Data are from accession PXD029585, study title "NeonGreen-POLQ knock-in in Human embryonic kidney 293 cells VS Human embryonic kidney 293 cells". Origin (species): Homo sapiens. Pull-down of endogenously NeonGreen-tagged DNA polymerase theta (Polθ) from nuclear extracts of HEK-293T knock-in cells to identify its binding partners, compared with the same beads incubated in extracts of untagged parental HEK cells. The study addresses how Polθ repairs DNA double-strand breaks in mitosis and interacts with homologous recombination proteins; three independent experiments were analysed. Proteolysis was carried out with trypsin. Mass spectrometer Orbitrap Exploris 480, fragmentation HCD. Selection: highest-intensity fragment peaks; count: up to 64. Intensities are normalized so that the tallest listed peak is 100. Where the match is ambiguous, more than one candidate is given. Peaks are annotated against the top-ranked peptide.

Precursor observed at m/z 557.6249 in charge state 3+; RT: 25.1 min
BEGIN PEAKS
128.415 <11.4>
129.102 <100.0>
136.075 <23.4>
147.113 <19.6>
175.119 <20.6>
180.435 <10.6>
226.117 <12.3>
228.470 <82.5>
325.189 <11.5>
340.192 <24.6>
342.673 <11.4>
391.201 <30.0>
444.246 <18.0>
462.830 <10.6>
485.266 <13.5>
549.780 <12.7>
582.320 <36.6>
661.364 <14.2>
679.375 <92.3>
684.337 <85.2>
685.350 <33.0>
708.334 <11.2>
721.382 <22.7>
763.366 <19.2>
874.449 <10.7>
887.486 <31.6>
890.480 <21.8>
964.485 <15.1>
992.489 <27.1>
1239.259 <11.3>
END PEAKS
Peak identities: 147.113 [y1], 485.266 [y5], 582.320 [y6], 679.375 [y7], 340.192 [y7²⁺], 890.480 [y9], 721.382 [y15²⁺], 684.337 [b7], 342.673 [b7²⁺], 391.201 [b8²⁺], 992.489 [b10], 129.102 [y1-H2O], 661.364 [y7-H2O]
Proposed peptide: TQSRPGGPPNPPGPSPK - 90%
PTMs: none
Molecular formula: C72H115N23O23
Precursor error: -0.4 ppm
Intensity explained: 59%
Protein: Protein Wiz (WIZ, O95785)
Species: Homo sapiens
Neutral mass: 1669.853 Da